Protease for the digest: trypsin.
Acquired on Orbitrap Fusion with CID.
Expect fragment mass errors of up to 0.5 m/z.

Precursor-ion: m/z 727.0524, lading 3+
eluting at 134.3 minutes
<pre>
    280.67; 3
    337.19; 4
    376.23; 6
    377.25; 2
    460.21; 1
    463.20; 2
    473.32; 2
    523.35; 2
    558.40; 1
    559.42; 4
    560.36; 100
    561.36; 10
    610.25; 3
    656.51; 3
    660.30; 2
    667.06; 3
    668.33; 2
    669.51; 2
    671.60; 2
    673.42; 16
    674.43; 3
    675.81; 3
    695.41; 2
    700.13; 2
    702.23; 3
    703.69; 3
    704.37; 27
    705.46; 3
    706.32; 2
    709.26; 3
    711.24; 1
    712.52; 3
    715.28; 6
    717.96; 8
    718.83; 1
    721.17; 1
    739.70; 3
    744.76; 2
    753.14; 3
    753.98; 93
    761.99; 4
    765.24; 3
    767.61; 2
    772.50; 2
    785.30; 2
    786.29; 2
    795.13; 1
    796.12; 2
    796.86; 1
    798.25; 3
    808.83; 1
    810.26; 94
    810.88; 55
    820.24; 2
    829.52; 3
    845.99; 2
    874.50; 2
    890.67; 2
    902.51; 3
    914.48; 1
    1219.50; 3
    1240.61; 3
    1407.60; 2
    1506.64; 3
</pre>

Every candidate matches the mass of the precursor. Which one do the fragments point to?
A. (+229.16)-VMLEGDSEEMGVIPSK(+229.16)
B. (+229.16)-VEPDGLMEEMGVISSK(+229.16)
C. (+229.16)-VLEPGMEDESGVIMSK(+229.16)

(A)
The number of matched b and y ions is 17 for A, 2 for B and 3 for C.

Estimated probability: 0.99
Labelled peaks:
280.67 y3++
337.19 y4++
376.23 y1+
377.25 y1+ 13C
463.20 y2+
560.36 y3+
561.36 y3+ 13C
656.51 y4-NH3+
673.42 y4+
675.81 b10++
695.41 b11-H2O++
704.37 b11++
739.70 y12++
753.98 b12++
810.26 b13++
829.52 y6+
902.51 b15++
1219.50 b9+
1407.60 b11+
1506.64 b12+